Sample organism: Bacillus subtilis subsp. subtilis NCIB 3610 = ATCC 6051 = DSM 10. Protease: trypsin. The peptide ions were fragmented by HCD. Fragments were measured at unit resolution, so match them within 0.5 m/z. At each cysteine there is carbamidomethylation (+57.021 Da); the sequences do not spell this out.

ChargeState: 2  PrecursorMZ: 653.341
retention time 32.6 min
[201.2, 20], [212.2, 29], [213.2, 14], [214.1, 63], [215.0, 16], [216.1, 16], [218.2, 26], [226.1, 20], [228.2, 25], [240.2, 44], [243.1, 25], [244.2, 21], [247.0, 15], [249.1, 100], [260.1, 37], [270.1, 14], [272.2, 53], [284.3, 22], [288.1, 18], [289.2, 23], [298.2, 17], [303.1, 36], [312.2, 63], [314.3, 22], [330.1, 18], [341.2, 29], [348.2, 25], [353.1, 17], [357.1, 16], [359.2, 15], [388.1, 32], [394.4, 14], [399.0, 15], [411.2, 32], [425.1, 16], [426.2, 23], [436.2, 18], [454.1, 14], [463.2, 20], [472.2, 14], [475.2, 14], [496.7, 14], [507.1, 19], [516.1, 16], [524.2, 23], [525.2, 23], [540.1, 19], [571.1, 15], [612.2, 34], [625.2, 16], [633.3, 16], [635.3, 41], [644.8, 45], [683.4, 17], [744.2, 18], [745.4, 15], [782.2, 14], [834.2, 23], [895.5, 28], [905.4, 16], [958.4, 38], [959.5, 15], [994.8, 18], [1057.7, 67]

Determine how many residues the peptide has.
Peptide length = 12 residues.

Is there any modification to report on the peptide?
Yes. Mods: oxidation on M2.

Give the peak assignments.
249.1 -> b2, 1057.7 -> y10, 958.4 -> y9, 388.1 -> y4, 218.2 -> y2, 348.2 -> b3, 289.2 -> y3, 463.2 -> b4, 330.1 -> b3-H2O, 959.5 -> y9 iso1

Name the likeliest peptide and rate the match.
TM(ox)VDVVEQVAAK
Reliability: confident, 99%

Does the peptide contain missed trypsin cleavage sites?
No, none.

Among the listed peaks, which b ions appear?
b2, b3 and b4.

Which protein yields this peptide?
Imidazole glycerol phosphate synthase subunit HisF (hisF, O34727), residues 61 to 72.